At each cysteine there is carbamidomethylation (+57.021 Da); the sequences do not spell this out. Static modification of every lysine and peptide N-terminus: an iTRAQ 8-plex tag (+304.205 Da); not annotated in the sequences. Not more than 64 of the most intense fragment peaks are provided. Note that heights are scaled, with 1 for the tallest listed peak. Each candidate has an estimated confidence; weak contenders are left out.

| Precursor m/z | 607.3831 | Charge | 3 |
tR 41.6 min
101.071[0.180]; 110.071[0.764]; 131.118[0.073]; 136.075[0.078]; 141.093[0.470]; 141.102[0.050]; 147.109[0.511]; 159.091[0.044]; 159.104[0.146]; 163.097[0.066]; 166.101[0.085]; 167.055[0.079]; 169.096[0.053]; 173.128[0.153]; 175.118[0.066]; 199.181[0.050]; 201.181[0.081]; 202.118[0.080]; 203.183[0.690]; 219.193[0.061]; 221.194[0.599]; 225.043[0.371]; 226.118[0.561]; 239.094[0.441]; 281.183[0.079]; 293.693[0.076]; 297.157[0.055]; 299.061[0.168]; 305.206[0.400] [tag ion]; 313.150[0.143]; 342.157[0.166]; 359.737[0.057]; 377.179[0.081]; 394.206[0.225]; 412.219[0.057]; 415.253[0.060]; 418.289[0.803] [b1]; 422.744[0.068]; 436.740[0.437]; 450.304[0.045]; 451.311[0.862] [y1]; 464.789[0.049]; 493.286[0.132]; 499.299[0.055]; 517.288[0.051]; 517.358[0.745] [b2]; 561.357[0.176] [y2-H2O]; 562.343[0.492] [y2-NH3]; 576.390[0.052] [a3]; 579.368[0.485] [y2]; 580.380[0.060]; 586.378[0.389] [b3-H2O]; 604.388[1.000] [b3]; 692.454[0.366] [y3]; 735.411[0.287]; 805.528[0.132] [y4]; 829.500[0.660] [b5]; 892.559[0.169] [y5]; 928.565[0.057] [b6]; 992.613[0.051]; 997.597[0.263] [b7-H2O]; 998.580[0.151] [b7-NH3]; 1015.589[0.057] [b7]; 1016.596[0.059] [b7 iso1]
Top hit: IVSPQVSLLQK (very high, 99%)
Modified residues: only the fixed ones; Chemical formula: C69[13C]14H146N20[15N]2O22; Mass error: -6.5 ppm; Share of listed intensity explained: 47%; Bonds covered: 9 of 10; Measured neutral mass: 1819.127 Da; Order not fixed by the main ion series: P4-Q5

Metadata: Proteins were subjected to digestion with trypsin. MS/MS acquired on Q Exactive.